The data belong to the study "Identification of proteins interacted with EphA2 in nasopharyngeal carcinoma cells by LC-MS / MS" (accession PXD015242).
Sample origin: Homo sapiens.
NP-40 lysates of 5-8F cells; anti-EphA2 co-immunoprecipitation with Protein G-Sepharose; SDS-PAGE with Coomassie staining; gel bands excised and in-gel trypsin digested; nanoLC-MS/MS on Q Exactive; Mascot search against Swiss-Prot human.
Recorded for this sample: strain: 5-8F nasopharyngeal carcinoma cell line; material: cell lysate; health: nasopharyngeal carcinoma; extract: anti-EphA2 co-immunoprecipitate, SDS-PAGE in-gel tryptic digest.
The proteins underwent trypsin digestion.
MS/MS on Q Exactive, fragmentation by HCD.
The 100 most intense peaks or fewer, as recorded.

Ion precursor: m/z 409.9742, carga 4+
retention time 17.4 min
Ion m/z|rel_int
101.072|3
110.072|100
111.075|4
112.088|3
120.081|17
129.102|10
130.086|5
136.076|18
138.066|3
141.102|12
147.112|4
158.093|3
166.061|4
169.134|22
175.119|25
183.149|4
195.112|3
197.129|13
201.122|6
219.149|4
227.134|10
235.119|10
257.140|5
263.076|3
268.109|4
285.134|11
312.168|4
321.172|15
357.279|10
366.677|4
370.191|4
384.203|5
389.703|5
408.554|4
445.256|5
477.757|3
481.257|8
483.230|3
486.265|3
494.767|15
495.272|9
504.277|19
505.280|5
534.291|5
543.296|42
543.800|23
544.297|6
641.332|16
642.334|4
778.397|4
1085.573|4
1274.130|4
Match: APVFHPPIHHSLER (0.90)
PTMs: none
Chemical formula: C76H113N23O18
Monoisotopic mass: 1635.8634 Da
Matched intensity: 80%
Residues whose order the peaks leave open: A1-H5, P7-I8, S11-E13
Peak labels:
mz,ion
110.072,Imm-H
111.075,Imm-H isotope
112.088,Imm-R-NH3
120.081,Imm-F
141.102,a2
158.093,y1-NH3
169.134,internal PV-CO
175.119,y1
195.112,internal PP
197.129,internal PV
201.122,internal SL
235.119,internal HP
257.140,internal FH-CO
285.134,internal FH
312.168,y5-H2O^2
321.172,y5^2
384.203,internal VFH
389.703,y6^2
445.256,internal HPPI
481.257,internal PVFH
486.265,y4-H2O
494.767,y8^2
495.272,y8^2 isotope
504.277,y4
505.280,y4 isotope
534.291,b5-H2O
543.296,y9^2
543.800,y9^2 isotope
544.297,y9^2 2nd isotope
641.332,y5
642.334,y5 isotope
778.397,y6
1085.573,y9